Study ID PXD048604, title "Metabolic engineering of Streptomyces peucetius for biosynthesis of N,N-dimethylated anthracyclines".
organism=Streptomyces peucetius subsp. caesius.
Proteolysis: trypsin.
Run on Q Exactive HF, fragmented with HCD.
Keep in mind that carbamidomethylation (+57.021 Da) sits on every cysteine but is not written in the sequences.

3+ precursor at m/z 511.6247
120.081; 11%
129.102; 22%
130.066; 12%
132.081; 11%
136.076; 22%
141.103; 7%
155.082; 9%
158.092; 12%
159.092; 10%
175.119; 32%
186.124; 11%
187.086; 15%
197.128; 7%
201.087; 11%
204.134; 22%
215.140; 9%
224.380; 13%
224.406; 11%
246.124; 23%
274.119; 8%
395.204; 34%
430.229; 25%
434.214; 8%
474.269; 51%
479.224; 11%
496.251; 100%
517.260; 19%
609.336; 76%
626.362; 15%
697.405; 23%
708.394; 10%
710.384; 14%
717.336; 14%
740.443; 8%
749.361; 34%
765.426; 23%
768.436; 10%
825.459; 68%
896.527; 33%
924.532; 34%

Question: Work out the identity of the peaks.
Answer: y1 +R 175.119 | y3 +GY 395.204 | y4 +T 496.251 | y5 +I 609.336 | y7 +GV 765.426 | y13(2+) 710.384 | b5 626.362 | b6 +A 697.405 | b7 +A 768.436 | b8 +G 825.459 | b9 +V 924.532 | y1-NH3 158.092 | y4-NH3 479.224 | a7 740.443 | a9 896.527 | IT-H2O internal 197.128 | EA internal 201.087 | IT internal 215.140 | imm Y 136.076

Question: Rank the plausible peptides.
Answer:
  INRLEAAGVITGYR	99%

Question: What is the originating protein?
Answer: Lrp/AsnC family transcriptional regulator (OGH68_21075, A0ABY6IBX4), residues 38 to 51.

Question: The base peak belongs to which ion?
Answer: It is y4 at m/z 496.251: the last 4 residues (TGYR), charge 1+.

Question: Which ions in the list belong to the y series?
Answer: y1, y3, y4, y5, y7 and y13.

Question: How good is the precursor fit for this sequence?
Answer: The deviation from the calculated m/z of 511.6230 is +3.4 ppm.